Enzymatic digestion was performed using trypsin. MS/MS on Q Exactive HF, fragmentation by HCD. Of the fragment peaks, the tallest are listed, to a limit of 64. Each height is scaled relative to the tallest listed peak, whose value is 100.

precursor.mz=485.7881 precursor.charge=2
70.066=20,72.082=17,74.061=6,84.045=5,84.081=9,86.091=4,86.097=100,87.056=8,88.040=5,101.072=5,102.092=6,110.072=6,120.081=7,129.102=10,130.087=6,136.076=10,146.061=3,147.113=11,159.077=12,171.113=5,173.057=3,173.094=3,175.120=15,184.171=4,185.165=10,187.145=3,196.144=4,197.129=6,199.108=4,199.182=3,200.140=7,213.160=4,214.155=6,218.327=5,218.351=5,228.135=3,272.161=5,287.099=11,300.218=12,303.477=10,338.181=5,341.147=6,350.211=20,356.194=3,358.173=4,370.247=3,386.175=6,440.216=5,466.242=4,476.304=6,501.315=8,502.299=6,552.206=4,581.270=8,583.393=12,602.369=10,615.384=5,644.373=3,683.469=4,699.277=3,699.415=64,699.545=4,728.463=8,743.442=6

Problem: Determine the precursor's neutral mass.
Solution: 969.562 Da, i.e. (m/z − 1.00728) × 2.

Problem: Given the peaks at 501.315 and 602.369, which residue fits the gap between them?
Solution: A difference of 101.054 is observed; it matches threonine (T), residue mass 101.048.

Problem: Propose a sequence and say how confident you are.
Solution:
1. TGLPTNVLR [99%]

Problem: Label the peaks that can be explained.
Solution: imm(P) 70.07 | imm(V) 72.08 | a1 74.06 | imm(L/I) 86.10 | imm(N) 87.06 | b2 159.08 | int GL 171.11 | y1 175.12 | int VL-28 185.17 | int PT 199.11 | int VL 213.16 | b3 272.16 | y6^2+ 350.21 | y3-17 370.25 | y4 501.32 | y5 602.37 | y6 699.42

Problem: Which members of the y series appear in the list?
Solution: y1, y4, y5 and y6.